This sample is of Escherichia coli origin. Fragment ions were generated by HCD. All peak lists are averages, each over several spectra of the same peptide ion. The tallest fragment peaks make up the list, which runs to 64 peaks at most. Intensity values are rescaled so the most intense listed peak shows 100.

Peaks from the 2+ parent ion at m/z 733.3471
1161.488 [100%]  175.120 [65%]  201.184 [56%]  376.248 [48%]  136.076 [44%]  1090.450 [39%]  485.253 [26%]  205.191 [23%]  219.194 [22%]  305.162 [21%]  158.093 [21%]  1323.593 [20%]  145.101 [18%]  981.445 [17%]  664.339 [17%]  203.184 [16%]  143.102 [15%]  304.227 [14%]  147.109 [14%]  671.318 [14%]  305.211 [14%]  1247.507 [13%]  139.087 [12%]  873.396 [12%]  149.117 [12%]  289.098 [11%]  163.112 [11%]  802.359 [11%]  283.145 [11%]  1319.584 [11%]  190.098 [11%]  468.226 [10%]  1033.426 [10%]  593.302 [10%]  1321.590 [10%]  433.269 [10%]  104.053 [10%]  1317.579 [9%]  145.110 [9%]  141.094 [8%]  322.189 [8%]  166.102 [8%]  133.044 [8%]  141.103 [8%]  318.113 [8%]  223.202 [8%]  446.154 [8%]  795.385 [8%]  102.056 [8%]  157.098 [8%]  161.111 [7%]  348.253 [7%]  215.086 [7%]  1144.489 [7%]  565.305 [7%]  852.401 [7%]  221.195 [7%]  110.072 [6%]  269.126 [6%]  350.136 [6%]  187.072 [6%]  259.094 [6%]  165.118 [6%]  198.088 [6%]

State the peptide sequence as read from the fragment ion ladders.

Precursor at m/z 733.3471 and 2+, hence neutral mass 1464.680 Da.

y series, C-terminal end first, starting from the mass of water plus a proton (19.018):
y1 175.120: +156.102 = R
y2 322.189: +147.069 = F
y3 485.253: +163.064 = Y
y(n) 671.318: +186.065 = possibly W, or A + D, or E + G (order not shown)
y(n) 802.359: +131.041 = M
y(n) 873.396: +71.037 = A
y(n) 1033.426: +160.030 = possibly C + G (order not shown)
y(n) 1090.450: +57.024 = G
From the last y ion up to MH+: 375.24 = A with the terminal +304.21

b series read N-terminus first; origin at a proton (1.007):
b1 376.248: +375.241 = A with the terminal +304.21
b2 433.269: +57.021 = G
b(n) 593.302: +160.033 = possibly C + G (order not shown)
b(n) 664.339: +71.037 = A
b(n) 795.385: +131.046 = M
b(n) 852.401: +57.016 = G
b(n) 981.445: +129.044 = E
From the last b ion up to MH+ less water: 466.23 = an unassigned stretch

Result: (itraq8)-AG[gap 160.033]AMGEYFR, incomplete where a mass is shown.

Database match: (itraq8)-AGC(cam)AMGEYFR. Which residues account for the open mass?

C(cam) accounts for the 160.033 gap (calc. 160.031).
Its calculated mass is 1464.680 Da, and the precursor gives 1464.680.

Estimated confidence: very strong
Fragment annotation: E immonium = 102.056, M immonium = 104.053, C(cam) immonium = 133.044, Y immonium = 136.076, y1-NH3 = 158.093, y1 = 175.120, GE internal = 187.072, GC(cam)A internal = 289.098, y2-NH3 = 305.162, cleaved tag = 305.211, MGE internal = 318.113, y2 = 322.189, a1 = 348.253, GEY internal = 350.136, b1 = 376.248, b2 = 433.269, y3-NH3 = 468.226, y3 = 485.253, a3 = 565.305, b3 = 593.302, b4 = 664.339, y5 = 671.318, b5 = 795.385, y6 = 802.359, b6 = 852.401, y7 = 873.396, b7 = 981.445, y8 = 1033.426, y9 = 1090.450